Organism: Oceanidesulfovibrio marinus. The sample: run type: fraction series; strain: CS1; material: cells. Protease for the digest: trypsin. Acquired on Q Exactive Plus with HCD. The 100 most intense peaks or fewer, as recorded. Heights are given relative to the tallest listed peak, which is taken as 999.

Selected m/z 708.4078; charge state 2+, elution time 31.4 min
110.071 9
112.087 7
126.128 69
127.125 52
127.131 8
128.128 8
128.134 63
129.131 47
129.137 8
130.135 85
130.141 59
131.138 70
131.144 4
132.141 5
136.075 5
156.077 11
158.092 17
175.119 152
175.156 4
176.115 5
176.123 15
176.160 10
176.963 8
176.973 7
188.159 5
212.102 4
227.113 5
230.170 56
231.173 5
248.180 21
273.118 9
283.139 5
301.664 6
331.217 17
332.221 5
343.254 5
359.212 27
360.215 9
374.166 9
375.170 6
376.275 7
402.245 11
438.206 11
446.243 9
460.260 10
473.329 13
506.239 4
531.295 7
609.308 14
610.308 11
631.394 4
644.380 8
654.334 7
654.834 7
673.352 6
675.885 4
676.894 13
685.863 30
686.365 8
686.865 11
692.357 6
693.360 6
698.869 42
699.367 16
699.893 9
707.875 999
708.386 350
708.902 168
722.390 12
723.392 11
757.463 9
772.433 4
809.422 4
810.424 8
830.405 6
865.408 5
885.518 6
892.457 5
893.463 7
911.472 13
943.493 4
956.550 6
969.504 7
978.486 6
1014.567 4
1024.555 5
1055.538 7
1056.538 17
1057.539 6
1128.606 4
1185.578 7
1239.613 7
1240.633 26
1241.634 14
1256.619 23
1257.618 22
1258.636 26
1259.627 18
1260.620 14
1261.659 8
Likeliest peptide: (tmt)-TEALIQENLR [high, 99%]
Modifications: a TMT 6/10/11-plex tag on the N-terminus
Chemical formula: C58[13C]4H107N16[15N]O20
Explained intensity: 27%
Bonds covered: 9 of 9
Measured neutral mass: 1414.801 Da
Residues whose order the peaks leave open: none
Assigned peaks: [(175.12, "y1"), (130.14, "reporter ion"), (131.14, "reporter ion"), (126.13, "reporter ion"), (128.13, "reporter ion"), (130.14, "reporter ion"), (230.17, "whole tag"), (127.13, "reporter ion"), (129.13, "reporter ion"), (158.09, "y1-NH3"), (331.22, "b1"), (176.12, "y1 isotope"), (402.25, "y3"), (460.26, "b2"), (757.46, "b5"), (699.89, "precursor-NH3++"), (129.14, "reporter ion"), (128.13, "reporter ion"), (127.13, "reporter ion"), (644.38, "b4"), (112.09, "imm. R-NH3"), (531.30, "b3"), (885.52, "b6"), (956.55, "y8"), (132.14, "reporter ion isotope"), (332.22, "b1 isotope"), (231.17, "whole tag isotope"), (131.14, "reporter ion"), (1014.57, "b7"), (1128.61, "b8"), (772.43, "y6")]
Another precursor seems to contribute: (tmt)-ESYISTLTDR (2+, m/z 707.38): b2 446.24, b3 609.31, y6 692.36, b4 722.39, b5 809.42, y9 1055.54